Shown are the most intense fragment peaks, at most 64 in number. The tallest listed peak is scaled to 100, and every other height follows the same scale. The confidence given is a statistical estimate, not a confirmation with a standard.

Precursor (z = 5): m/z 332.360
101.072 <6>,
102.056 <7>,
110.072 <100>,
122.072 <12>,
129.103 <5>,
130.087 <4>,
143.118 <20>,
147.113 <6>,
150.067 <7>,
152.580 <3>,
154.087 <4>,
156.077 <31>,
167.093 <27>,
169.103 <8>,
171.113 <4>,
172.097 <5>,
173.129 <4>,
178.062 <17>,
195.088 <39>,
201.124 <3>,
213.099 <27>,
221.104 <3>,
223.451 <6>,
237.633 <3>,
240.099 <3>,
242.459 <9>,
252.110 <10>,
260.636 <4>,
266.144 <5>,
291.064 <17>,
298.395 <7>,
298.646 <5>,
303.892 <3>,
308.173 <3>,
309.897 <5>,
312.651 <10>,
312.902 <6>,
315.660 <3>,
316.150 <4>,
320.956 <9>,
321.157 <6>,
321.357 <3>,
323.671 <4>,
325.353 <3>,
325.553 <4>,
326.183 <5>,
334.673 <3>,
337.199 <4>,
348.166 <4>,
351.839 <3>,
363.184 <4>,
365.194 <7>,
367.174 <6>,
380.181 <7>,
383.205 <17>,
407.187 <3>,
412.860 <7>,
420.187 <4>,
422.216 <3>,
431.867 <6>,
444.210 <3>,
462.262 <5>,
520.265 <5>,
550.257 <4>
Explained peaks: 156.08: y1 | 213.10: y2 | 326.18: y3 | 383.21: y4 | 520.27: y5 | 260.64: y5 2+ | 348.17: y9 3+ | 550.26: y10 2+ | 367.17: y10 3+ | 412.86: y11 3+ | 431.87: y12 3+ | 320.96: y15 5+ | 195.09: b2 | 252.11: b3 | 365.19: b4 | 422.22: b5 | 380.18: b11 3+ | 308.17: y3-H2O | 316.15: y6-NH3 2+ | 444.21: y8-H2O 2+ | 167.09: a2 | 337.20: a4 | 143.12: int GL-CO | 171.11: int GL | 101.07: immonium Q | 102.06: immonium E | 110.07: immonium H | 321.16: y15 5+ isotope | 321.36: y15 5+ 2nd isotope
Call: GHGLGHGHEQQHGLGH (99%)
PTMs: none
Backbone bonds with an ion: 12 of 15
Protein match: Kininogen-1 (KNG1, P01042)
Organism: Homo sapiens

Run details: Taxon: Homo sapiens. Experimental condition: material: blood plasma. The technique used to fragment the peptides was HCD.